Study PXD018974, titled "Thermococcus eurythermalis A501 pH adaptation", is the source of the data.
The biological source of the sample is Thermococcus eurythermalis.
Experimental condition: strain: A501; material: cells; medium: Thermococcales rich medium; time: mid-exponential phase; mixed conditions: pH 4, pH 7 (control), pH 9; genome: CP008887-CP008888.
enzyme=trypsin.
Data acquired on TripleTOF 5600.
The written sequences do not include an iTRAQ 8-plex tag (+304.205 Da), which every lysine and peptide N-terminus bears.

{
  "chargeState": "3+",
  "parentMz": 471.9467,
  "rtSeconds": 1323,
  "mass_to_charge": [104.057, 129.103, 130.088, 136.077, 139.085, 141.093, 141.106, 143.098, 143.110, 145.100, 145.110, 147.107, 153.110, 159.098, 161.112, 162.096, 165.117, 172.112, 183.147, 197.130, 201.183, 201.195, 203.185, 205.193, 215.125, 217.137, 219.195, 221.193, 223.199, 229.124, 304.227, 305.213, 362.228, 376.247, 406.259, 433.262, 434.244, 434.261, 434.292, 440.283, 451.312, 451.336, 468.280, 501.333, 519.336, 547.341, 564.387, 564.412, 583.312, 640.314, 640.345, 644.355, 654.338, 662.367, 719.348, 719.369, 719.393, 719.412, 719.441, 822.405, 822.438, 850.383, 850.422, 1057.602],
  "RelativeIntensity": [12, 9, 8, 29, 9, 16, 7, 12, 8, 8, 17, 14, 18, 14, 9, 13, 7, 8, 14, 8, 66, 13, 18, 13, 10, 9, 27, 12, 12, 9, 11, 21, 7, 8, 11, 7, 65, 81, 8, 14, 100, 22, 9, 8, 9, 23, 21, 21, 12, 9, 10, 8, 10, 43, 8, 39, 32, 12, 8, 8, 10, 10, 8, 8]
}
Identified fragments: 451.312 = y_1 +K | 564.412 = y_2 +L | 434.244 = y_5^2 +DGM | 434.261 = b_1 +E | 547.341 = b_2 +I | 662.367 = b_3 +D | 719.393 = b_4 +G | 850.422 = b_5 +M | 434.292 = y_1-17 | 644.355 = b_3-18 | 406.259 = a_1 | 519.336 = a_2 | 822.438 = a_5 | 305.213 = cleaved tag
Peptide candidates: {"EIDGMLK": "near certain"}
Mods: only the fixed ones
Bonds covered: 6 of 6
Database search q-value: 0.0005
Protein: TLDD-like protein (TEU_01275, A0A097QRI2)
Species: Thermococcus eurythermalis
Observed mass: 1412.818 Da